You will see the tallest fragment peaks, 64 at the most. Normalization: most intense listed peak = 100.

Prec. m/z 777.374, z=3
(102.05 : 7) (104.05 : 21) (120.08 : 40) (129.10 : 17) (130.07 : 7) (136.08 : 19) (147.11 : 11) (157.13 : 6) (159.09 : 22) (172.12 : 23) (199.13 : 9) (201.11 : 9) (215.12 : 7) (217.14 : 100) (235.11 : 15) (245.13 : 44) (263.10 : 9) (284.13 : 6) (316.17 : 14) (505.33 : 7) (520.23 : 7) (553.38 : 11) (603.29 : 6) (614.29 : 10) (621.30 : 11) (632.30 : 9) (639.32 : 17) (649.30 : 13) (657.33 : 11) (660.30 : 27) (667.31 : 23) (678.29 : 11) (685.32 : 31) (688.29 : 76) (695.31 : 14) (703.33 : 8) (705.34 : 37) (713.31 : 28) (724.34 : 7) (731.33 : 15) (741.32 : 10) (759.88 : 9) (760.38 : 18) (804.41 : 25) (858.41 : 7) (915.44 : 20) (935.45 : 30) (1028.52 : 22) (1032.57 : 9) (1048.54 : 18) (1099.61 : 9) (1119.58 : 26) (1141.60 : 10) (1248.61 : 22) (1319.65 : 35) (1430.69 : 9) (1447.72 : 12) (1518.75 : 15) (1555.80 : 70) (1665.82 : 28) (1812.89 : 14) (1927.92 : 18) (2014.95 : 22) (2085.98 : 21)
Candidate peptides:
1) MLASN(+0.98)FFAQAEALMVGKDEEK - moderate
2) MLASNFFAQAEALMVGKDEEK isolated at M+1 - very low
Deamidation and a 13C precursor both add about 1 Da.
Measured neutral mass: 2329.100 Da
Peak assignments (top candidate):
m/z 102.05: immonium E
m/z 104.05: immonium M
m/z 120.08: immonium F
m/z 217.14: a2
m/z 245.13: b2
m/z 316.17: b3
m/z 520.23: y4
m/z 705.34: y6
m/z 759.88: y14 2+
m/z 804.41: y7
m/z 935.45: y8
m/z 1048.54: y9
m/z 1119.58: y10
m/z 1248.61: y11
m/z 1319.65: y12
m/z 1430.69: y13-NH3
m/z 1447.72: y13
m/z 1518.75: y14
m/z 1665.82: y15
m/z 1812.89: y16
m/z 1927.92: y17
m/z 2014.95: y18
m/z 2085.98: y19

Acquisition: Enzymatic digestion was performed using trypsin.